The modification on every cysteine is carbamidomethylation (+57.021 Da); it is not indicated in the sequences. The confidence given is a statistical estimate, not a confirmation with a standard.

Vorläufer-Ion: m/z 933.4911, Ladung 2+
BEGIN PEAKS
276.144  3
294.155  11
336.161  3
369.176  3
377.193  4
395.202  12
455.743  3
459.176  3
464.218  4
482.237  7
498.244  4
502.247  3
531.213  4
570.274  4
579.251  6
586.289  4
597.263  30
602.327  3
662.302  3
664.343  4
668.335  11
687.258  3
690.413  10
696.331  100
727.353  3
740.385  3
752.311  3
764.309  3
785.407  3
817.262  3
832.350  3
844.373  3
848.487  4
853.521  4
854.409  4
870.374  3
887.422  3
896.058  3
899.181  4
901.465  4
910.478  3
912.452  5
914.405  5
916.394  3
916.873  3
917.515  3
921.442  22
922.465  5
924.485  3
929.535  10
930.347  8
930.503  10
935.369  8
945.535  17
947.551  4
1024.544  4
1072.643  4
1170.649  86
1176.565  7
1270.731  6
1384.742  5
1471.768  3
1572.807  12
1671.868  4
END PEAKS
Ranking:
* GHVTSDVPQPGTPAYIVK - high
Chemical formula: C84H132N22O26
Cleavages seen: 9 of 17
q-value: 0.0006
Neutral mass: 1864.968 Da
Residues the ladder does not order: G1-H2, P8-Q9, G11-T12, P13-K18
Explained peaks: 276.144 = b(3)-H2O, 294.155 = b(3), 377.193 = b(4)-H2O, 395.202 = b(4), 464.218 = b(5)-H2O, 482.237 = b(5), 579.251 = b(6)-H2O, 597.263 = b(6), 668.335 = a(7), 690.413 = y(6), 696.331 = b(7), 848.487 = y(8), 921.442 = b(9), 924.485 = precursor-H2O^2, 945.535 = y(9), 1170.649 = y(11), 1176.565 = b(12), 1384.742 = y(13), 1471.768 = y(14), 1572.807 = y(15), 1671.868 = y(16)

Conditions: The sample analysed here came from Arabidopsis thaliana. Sample conditions: extract: IgG bead affinity purification, in-gel tryptic digest. Proteins were digested with trypsin. The instrument was maXis.